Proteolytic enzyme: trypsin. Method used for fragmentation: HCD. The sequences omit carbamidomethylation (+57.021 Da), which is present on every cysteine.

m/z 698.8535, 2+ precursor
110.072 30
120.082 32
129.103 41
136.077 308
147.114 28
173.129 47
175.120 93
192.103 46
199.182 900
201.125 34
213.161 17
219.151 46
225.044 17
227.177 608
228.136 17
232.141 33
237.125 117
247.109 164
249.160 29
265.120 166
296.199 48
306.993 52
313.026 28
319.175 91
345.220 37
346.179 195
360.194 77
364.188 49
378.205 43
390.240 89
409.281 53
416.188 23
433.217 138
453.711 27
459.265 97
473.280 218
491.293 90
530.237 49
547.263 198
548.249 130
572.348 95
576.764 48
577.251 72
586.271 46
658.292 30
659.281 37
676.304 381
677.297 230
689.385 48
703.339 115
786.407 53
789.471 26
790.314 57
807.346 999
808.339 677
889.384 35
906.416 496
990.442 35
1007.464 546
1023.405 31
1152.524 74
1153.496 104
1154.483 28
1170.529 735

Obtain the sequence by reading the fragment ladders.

The 2+ precursor at m/z 698.8535 corresponds to a neutral mass of 1395.692 Da.

Reading from the C-terminal end, the y series starts at water plus a proton (19.018):
y1 175.120: +156.102 = R
y2 232.141: +57.021 = G
y3 319.175: +87.034 = S
y4 433.217: +114.042 = N
y5 547.263: +114.046 = N
y6 676.304: +129.041 = E
y7 807.346: +131.042 = M
y8 906.416: +99.070 = V
y9 1007.464: +101.048 = T
y10 1170.529: +163.065 = Y
Whole peptide (MH+) minus the last y ion: 226.17 = perhaps L/I + L/I

The b ladder begins at 1.007 (a proton) and is read from the N-terminus:
b2 227.177: +226.170 = perhaps L/I + L/I
b3 390.240: +163.063 = Y
b4 491.293: +101.053 = T

So far the sequence reads (226.170 Da)YTVMENNSGR, with masses in place of the unread parts.

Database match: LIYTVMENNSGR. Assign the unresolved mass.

- LI: calculated 226.168, observed 226.170
The peptide's calculated mass is 1395.682 Da.

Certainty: 99%
Fragment assignments:
175.120: y1+
232.141: y2+
319.175: y3+
433.217: y4+
547.263: y5+
676.304: y6+
807.346: y7+
906.416: y8+
453.711: y8++
1007.464: y9+
1170.529: y10+
227.177: b2+
390.240: b3+
491.293: b4+
416.188: y4-NH3+
530.237: y5-NH3+
658.292: y6-H2O+
659.281: y6-NH3+
790.314: y7-NH3+
889.384: y8-NH3+
990.442: y9-NH3+
1152.524: y10-H2O+
1153.496: y10-NH3+
576.764: y10-H2O++
577.251: y10-NH3++
473.280: b4-H2O+
572.348: b5-H2O+
199.182: a2+
173.129: int. TV-CO
201.125: int. TV
237.125: int. YT-CO
247.109: int. YT-H2O
265.120: int. YT
346.179: int. YTV-H2O
360.194: int. IYT-H2O
364.188: int. YTV
378.205: int. IYT
136.077: Y immonium